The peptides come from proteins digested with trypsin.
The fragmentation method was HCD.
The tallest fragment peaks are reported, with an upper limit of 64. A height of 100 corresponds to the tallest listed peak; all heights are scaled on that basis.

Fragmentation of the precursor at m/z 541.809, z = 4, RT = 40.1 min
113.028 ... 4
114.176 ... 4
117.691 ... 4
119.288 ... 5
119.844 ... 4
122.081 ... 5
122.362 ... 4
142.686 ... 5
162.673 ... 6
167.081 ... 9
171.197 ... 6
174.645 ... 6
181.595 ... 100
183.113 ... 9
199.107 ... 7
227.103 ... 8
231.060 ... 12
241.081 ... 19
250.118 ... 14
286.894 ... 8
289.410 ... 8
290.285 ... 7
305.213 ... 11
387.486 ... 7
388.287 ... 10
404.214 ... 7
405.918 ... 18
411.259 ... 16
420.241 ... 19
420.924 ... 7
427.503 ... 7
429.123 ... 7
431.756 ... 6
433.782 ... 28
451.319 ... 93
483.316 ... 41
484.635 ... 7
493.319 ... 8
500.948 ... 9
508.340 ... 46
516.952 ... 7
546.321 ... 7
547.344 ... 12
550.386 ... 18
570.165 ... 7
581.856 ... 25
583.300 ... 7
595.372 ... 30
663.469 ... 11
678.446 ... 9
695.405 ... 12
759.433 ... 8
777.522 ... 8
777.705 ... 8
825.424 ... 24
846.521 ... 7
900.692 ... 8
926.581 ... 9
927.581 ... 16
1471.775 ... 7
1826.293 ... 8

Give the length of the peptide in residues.
10 amino acid residues.

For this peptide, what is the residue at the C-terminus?
Lysine [K].

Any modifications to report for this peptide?
Yes - a TMTpro tag on the N-terminus, a TMTpro tag on K1, phosphorylation on S5 and a TMTpro tag on K10.

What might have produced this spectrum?
1. [+304.2071]-K[+304.2071]EVQS[+79.9663]PEQVK[+304.2071] (0.99)

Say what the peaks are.
y1 at 451.319; b3 2+ at 483.316; b2 2+ at 433.782; b5-H3PO4 2+ at 581.856; y2 at 550.386; b4 2+ at 547.344; tag ion at 305.213; y3 at 678.446